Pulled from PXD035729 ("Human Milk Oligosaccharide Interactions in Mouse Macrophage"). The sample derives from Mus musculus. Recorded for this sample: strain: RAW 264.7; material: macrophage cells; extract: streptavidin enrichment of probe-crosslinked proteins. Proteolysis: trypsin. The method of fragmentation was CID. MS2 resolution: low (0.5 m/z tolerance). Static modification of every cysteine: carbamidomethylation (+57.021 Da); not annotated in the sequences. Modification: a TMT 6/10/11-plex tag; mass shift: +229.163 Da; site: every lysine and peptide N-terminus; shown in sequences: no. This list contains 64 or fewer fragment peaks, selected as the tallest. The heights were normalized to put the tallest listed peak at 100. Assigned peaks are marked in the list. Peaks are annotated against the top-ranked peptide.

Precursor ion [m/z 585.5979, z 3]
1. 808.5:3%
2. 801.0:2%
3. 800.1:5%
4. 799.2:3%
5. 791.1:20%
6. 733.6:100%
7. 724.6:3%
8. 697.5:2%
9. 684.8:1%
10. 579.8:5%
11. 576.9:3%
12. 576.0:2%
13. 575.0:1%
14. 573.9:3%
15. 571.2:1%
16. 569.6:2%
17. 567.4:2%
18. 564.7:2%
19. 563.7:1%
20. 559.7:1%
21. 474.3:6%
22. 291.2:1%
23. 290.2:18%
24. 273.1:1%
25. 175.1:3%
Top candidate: no peptide assigned